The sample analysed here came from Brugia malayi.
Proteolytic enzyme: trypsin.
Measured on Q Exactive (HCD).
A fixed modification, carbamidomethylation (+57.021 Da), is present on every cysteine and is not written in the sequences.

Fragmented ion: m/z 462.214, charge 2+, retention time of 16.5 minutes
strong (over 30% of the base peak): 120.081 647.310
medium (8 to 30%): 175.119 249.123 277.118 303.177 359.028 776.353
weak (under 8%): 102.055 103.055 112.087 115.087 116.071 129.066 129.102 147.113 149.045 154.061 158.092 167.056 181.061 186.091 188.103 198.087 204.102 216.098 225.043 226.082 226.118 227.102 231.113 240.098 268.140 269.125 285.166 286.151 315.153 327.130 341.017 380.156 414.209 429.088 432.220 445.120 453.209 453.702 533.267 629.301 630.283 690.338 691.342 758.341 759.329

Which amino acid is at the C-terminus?
R, arginine.

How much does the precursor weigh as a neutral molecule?
That works out to 922.413 Da: (m/z − 1.00728) × 2.

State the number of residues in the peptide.
Length: 7 residues.

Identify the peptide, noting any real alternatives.
FENTEQR (prob. 99%)

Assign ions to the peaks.
E immonium at 102.06 | R-NH3 immonium at 112.09 | F immonium at 120.08 | y1-NH3 at 158.09 | y1 at 175.12 | internal-NT-CO at 188.10 | internal-NT-H2O at 198.09 | internal-NT at 216.10 | a2 at 249.12 | b2 at 277.12 | y2-H2O at 285.17 | y2-NH3 at 286.15 | y2 at 303.18 | y5-H2O^2 at 315.15 | y3-H2O at 414.21 | y3 at 432.22 | p-H2O^2 at 453.21 | p-NH3^2 at 453.70 | y4 at 533.27 | y5-H2O at 629.30 | y5-NH3 at 630.28 | y5 at 647.31 | y6-H2O at 758.34 | y6-NH3 at 759.33 | y6 at 776.35

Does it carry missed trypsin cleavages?
No site was missed.